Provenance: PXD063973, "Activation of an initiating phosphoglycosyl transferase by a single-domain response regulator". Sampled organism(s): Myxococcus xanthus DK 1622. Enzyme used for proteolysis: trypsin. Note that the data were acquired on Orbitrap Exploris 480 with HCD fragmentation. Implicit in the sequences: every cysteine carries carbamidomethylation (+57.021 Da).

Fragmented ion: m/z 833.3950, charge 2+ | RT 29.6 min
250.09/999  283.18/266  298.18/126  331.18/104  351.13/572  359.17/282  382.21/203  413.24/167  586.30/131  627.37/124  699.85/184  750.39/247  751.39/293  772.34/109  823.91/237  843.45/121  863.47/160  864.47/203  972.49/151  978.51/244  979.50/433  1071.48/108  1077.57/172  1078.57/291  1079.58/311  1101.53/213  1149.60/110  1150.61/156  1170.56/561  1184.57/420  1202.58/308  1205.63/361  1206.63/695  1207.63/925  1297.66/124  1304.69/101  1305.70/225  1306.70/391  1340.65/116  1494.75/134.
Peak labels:
250.09 y(2)
351.13 y(3)
413.24 b(4)
627.37 b(6)
843.45 b(8)
972.49 b(9)
1101.53 b(10)
1202.58 b(11)
1184.57 b(11)-18
1297.66 b(12)-18
Best match: LLGELTSEEETITAC
ID confidence: 99%
Close rivals: -
Modifications: only the fixed ones; Elemental formula: C69H116N16O29S; Calculated monoisotopic mass: 1664.7815 Da; Bonds covered: 8 of 14; Source protein: Conserved domain protein (MXAN_3291, Q1D783); Neutral mass: 1664.775 Da